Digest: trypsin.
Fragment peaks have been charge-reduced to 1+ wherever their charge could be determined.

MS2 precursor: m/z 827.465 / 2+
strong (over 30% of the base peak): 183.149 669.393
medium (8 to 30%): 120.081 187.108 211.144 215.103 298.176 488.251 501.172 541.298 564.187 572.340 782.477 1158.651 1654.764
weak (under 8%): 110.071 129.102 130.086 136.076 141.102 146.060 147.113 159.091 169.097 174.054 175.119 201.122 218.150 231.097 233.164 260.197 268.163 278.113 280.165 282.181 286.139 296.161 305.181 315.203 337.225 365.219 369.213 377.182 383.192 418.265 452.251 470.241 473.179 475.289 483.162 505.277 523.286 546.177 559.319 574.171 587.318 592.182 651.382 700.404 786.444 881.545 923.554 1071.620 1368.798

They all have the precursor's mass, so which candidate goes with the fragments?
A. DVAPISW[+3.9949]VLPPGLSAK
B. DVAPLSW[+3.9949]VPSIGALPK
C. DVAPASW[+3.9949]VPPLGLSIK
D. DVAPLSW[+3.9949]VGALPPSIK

Candidate A. Matched fragment ions of the b and y series: 15 for A, 9 for B, 6 for C and 10 for D.

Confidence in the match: fairly confident, 90%
Identified fragments: y_1 (147.11), y_2 (218.15), y_3 (305.18), y_4 (418.27), y_5 (475.29), y_6 (572.34), y_7 (669.39), y_8 (782.48), y_9 (881.55), y_10 (1071.62), y_11 (1158.65), y_13 (1368.80), b_2 (215.10), b_3 (286.14), b_4 (383.19), y_1-H2O (129.10), y_1-NH3 (130.09), y_2-NH3 (201.12), y_7-H2O (651.38), a_2 (187.11), int AP-CO (141.10), int AP (169.10), int PI-CO (183.15), int PI (211.14), int VAP (268.16), int SW[+3.9949] (278.11), int PIS-H2O (280.17), int API (282.18), int PIS (298.18), int LPPG (365.22), int APIS (369.21), int SW[+3.9949]V (377.18), int PPGLS (452.25), int PISW[+3.9949] (488.25), int PPGLSA (523.29), int PISW[+3.9949]V (587.32), int PISW[+3.9949]VL (700.40), immonium W (159.09)